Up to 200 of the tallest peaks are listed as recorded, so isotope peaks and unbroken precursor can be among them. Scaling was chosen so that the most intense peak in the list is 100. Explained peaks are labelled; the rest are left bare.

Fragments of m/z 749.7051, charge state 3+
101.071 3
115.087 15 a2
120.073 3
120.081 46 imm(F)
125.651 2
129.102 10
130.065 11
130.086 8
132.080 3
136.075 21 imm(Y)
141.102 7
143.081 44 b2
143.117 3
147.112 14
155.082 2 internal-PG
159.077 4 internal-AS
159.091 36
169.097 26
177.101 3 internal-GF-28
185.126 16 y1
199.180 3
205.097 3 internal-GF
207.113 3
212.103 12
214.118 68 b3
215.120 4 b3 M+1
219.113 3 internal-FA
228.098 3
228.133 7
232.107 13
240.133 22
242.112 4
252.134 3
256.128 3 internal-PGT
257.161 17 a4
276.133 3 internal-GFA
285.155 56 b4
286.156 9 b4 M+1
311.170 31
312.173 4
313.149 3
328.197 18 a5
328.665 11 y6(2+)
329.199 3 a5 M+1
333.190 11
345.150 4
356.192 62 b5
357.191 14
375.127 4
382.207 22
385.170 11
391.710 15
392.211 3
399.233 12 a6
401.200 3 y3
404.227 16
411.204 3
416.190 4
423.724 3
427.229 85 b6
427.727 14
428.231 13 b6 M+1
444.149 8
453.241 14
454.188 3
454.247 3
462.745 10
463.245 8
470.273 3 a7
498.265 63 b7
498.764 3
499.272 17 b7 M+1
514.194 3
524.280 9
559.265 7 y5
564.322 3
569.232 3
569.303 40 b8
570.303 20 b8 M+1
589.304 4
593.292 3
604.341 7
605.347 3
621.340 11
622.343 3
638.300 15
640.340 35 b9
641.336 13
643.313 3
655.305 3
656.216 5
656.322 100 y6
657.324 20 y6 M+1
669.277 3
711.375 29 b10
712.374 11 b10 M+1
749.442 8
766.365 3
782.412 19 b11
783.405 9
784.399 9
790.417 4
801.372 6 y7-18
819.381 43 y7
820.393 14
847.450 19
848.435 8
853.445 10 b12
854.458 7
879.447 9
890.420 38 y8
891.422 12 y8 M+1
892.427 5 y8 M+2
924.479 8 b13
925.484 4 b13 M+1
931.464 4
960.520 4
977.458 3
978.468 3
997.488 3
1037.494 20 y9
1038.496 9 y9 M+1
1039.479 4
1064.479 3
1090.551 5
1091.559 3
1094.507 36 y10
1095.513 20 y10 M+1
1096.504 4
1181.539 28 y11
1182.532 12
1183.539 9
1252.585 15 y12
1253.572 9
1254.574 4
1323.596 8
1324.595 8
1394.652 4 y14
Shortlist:
1. AAAAAAAAAAAAAAASGFAYPGTSER[Label:13C(6)15N(4)], 99%
Elemental formula: C90[13C]6H149N25[15N]4O33
Theoretical neutral mass: 2246.0955 Da
Mass error: -0.9 ppm
Share of listed intensity explained: 63%
Bond coverage: 22 of 25
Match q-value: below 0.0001
From protein: Homeobox protein Hox-D13 (HOXD13, P35453)
Position in protein: 57-82
Measured neutral mass: 2246.093 Da

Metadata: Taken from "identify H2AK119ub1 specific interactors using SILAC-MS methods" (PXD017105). The sample material stems from Homo sapiens. Recorded for this sample: strain: HEK293T; material: nuclear extract pull-down; extract: mononucleosome pull-down, in-gel digest; bait: H2AK119ub1 mononucleosome and unmodified H2A mononucleosome mixed. Protein digestion was performed with trypsin. Note that the data were acquired on Q Exactive with HCD fragmentation.